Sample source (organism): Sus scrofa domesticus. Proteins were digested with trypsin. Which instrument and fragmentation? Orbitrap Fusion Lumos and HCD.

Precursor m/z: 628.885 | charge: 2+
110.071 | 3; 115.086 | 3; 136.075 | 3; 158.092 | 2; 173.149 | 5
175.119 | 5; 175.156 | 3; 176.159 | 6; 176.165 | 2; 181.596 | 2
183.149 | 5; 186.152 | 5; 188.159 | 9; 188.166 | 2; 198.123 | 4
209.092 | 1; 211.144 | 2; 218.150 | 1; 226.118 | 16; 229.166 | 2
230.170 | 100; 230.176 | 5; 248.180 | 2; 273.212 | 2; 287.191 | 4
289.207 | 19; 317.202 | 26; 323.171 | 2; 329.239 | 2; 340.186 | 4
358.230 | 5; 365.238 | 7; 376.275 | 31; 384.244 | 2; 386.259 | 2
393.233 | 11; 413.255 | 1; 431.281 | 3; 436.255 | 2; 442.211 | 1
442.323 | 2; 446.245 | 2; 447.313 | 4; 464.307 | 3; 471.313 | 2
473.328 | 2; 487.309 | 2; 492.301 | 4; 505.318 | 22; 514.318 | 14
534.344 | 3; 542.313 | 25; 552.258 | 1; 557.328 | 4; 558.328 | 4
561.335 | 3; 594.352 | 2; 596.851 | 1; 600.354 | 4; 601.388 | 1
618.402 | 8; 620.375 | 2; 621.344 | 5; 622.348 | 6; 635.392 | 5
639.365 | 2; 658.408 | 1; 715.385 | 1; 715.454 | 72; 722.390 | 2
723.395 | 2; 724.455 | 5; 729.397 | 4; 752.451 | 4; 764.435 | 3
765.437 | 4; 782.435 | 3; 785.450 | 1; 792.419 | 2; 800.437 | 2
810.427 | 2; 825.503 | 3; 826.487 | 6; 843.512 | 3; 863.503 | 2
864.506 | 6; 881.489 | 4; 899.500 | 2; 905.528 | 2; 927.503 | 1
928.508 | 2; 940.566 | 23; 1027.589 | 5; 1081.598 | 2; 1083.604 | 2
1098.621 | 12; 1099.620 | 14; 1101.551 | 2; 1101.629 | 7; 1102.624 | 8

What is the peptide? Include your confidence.
* [TMT6plex]-SPQPIEK[TMT6plex]: 0.99

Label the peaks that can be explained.
183.149  internal-PI-CO
198.123  internal-PQ-CO
211.144  internal-PI
226.118  internal-PQ
230.170  cleaved tag
289.207  a1
317.202  b1
323.171  internal-PQP
340.186  internal-PIE
358.230  y4++
376.275  y1
386.259  a2
413.255  y5-H2O++
436.255  internal-PQPI
487.309  y2-H2O
505.318  y2
514.318  a3
542.313  b3
618.402  y3
620.375  parent-NH3++
639.365  b4
715.454  y4
724.455  a5
752.451  b5
825.503  y5-H2O
826.487  y5-NH3
843.512  y5
881.489  b6
940.566  y6

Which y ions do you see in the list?
y1, y2, y3, y4, y5 and y6.